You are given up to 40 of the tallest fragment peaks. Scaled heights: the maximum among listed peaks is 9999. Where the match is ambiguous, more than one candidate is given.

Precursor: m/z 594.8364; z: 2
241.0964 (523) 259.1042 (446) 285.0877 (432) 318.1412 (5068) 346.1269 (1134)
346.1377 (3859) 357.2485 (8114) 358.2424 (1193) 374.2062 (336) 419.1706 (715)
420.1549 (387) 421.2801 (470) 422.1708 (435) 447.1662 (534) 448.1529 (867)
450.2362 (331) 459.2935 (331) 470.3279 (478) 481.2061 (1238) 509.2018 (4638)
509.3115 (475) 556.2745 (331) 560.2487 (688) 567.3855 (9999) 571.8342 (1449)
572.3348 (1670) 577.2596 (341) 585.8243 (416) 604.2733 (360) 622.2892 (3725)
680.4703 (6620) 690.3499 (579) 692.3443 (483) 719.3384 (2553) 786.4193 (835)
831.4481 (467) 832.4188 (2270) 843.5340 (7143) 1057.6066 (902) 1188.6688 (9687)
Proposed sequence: N[-17.0265]TFYLPIPLK (more likely than not)
Assignments: 318.1412 is a3, 346.1377 is b3, 357.2485 is y3, 374.2062 is internal YLP, 421.2801 is internal LPIP, 470.3279 is y4, 481.2061 is a4, 509.2018 is b4, 567.3855 is y5, 585.8243 is precursor-H2O++, 604.2733 is b5-H2O, 622.2892 is b5, 680.4703 is y6, 719.3384 is b6, 832.4188 is b7, 843.5340 is y7, 1188.6688 is precursor

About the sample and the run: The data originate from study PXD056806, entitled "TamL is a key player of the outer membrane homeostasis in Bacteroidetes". The specimen is from Flavobacterium johnsoniae. Recorded for this sample: medium: CYE medium. Proteins were subjected to digestion with trypsin. The instrument in this experiment was timsTOF Pro.